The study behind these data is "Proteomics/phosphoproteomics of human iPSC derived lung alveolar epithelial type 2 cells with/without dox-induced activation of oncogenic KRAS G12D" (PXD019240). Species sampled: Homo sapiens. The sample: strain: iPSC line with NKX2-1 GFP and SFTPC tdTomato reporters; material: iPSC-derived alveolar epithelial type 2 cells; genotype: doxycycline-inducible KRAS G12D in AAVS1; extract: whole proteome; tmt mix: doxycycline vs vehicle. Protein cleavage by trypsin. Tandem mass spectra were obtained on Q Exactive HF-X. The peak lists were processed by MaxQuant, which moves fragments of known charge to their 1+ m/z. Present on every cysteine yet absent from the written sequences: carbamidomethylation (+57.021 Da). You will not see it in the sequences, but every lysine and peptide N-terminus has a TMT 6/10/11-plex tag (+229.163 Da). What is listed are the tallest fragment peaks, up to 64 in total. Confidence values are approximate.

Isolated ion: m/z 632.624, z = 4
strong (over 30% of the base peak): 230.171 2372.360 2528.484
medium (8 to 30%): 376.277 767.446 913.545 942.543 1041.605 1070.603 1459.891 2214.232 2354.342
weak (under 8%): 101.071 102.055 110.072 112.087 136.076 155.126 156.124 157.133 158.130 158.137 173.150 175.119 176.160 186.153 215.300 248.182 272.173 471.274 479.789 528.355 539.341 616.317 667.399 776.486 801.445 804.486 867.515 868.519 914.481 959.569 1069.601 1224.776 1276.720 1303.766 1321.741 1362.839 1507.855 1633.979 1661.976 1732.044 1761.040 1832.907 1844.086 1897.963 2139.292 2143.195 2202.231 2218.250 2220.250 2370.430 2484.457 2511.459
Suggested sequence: CGKHQPHKVTQYK - fairly confident, 90%
Modified residues: only the fixed ones
Calculated monoisotopic mass: 2526.4665 Da
Explained intensity: 17%
Cleavages seen: 8 of 12
Measured neutral mass: 2526.467 Da
Order taken from the database: C1-K3, P6-H7, V9-T10
Peaks accounted for: y1 = 376.277 | y2 = 539.341 | y3 = 667.399 | y5 = 867.515 | y6 = 1224.776 | b3 = 804.486 | b4++ = 471.274 | b5 = 1069.601 | a3 = 776.486 | a5 = 1041.605 | Q immonium = 101.071 | H immonium = 110.072 | Y immonium = 136.076 | tag ion = 230.171